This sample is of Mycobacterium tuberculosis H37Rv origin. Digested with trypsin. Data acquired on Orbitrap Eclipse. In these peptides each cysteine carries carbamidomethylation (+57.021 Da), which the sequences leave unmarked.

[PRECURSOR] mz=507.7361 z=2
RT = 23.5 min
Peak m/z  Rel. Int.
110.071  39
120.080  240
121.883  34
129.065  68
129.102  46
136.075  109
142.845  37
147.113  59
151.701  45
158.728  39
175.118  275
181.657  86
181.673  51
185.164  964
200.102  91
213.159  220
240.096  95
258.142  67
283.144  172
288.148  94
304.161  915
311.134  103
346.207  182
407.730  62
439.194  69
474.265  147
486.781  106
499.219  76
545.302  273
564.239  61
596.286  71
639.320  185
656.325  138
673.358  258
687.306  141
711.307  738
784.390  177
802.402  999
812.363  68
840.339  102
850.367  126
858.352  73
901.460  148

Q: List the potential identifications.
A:
1. FYERDER: high, 99%

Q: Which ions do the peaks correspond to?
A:
m/z 304.161: y(2)
m/z 711.307: b(5)
m/z 175.118: y(1)
m/z 120.080: imm F
m/z 283.144: a(2)
m/z 687.306: y(5)-NH3
m/z 850.367: y(6)-NH3
m/z 136.075: imm Y
m/z 311.134: b(2)
m/z 840.339: b(6)
m/z 288.148: y(4)^2
m/z 499.219: p-NH3^2
m/z 596.286: b(4)
m/z 564.239: internal YERD
Probably co-isolated: LVEQAQAQK/2 at m/z 507.78, with y(1) 147.113, b(2) 213.159, y(3) 346.207, y(4) 474.265, y(5) 545.302, y(6) 673.358, y(7) 802.402